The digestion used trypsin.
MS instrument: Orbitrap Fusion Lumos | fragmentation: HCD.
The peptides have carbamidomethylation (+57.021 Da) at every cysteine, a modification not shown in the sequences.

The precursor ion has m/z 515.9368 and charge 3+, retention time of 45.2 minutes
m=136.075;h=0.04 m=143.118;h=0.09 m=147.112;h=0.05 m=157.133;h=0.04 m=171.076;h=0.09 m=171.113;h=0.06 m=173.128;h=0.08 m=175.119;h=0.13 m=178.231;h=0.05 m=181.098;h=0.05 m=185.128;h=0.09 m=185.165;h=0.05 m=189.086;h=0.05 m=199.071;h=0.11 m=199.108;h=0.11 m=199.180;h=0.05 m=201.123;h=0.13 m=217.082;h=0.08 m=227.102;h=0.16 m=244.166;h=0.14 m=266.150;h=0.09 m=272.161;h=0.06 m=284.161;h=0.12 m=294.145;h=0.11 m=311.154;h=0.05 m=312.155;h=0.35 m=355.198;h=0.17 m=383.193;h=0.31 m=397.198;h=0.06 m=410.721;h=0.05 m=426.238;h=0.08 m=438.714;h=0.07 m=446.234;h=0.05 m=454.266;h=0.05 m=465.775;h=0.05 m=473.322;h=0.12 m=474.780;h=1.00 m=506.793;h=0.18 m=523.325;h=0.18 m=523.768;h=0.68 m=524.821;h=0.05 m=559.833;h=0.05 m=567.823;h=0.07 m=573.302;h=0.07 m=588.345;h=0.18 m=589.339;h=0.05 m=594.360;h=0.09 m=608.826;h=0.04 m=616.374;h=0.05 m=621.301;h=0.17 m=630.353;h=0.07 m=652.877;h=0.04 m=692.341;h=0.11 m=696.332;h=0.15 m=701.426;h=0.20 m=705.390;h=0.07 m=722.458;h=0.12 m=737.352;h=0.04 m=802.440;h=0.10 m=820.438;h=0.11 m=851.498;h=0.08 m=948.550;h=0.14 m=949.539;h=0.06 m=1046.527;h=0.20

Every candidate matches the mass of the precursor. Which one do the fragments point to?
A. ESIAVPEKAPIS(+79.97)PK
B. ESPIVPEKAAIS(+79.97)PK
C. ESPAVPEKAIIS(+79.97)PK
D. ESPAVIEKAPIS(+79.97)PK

Which one? A, ESIAVPEKAPIS(+79.97)PK. Matched b and y ions by option: 12 for A, 3 for B, 3 for C and 8 for D.

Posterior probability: 0.99
Identified fragments:
| m/z | ion |
|---|---|
| 143.118 | int. AV-CO |
| 147.112 | y1 |
| 157.133 | int. IA-CO |
| 171.113 | int. AV |
| 173.128 | int. SI-CO |
| 185.128 | int. IA |
| 189.086 | a2 |
| 199.071 | b2-H2O |
| 199.108 | int. PE-CO |
| 201.123 | int. SI |
| 217.082 | b2 |
| 227.102 | int. PE |
| 244.166 | y2 |
| 272.161 | int. SIA |
| 311.154 | y5++ |
| 312.155 | b3-H2O |
| 355.198 | int. PEK |
| 383.193 | b4-H2O |
| 410.721 | y7++ |
| 426.238 | int. PEKA |
| 454.266 | int. VPEK |
| 474.780 | y9-H3PO4++ |
| 523.325 | y5-H3PO4 |
| 523.768 | y9++ |
| 559.833 | y11-H3PO4++ |
| 573.302 | y10++ |
| 594.360 | y6-H3PO4 |
| 608.826 | y11++ |
| 616.374 | y12-H3PO4++ |
| 621.301 | y5 |
| 692.341 | y6 |
| 722.458 | y7-H3PO4 |
| 820.438 | y7 |
| 851.498 | y8-H3PO4 |
| 948.550 | y9-H3PO4 |
| 1046.527 | y9 |